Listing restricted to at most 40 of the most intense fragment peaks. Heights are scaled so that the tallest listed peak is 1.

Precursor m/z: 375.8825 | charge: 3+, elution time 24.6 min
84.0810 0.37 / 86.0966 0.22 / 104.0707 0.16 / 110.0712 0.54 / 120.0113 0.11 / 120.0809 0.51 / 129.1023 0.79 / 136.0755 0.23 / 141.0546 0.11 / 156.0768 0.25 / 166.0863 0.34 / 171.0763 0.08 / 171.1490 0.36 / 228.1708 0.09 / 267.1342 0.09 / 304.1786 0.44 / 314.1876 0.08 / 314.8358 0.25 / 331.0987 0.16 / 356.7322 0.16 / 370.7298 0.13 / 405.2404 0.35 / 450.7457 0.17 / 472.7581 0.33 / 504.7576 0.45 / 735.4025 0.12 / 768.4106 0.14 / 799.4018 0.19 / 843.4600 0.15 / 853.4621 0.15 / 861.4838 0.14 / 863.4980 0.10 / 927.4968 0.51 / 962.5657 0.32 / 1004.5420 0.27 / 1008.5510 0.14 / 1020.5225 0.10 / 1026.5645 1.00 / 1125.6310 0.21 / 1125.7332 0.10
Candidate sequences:
1. VVKKM[+15.9949]KETF [99%]
Error: -0.6 ppm
Backbone bonds with an ion: 6 of 8
Measured neutral mass: 1124.626 Da
Fragment assignments:
y1: 166.0863
y2: 267.1342
y6: 799.4018
y7: 927.4968
y8: 1026.5645
b4^2: 228.1708
y6-64: 735.4025
y7-64: 863.4980
y8-64: 962.5657
y8-18: 1008.5510
b6-18^2: 356.7322
a2: 171.1490
precursor: 1125.6310
Imm-K-17: 84.0810
Imm-F: 120.0809

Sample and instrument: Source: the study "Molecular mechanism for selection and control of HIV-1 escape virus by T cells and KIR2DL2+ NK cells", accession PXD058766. The study covers Homo sapiens and Human immunodeficiency virus 1. Conditions of this sample: strain: CD4.221-C*12:02; material: B lymphoblastoid cells; treatment: HIV-1 NL4-3 PolV472A infection; genotype: virus Pol V472A mutant; time: 3 days post infection; extract: HLA class I peptides (W6/32 immunoprecipitation); fraction: even fraction pool. Sample preparation did not include digestion with a protease. Data were collected on Q Exactive HF.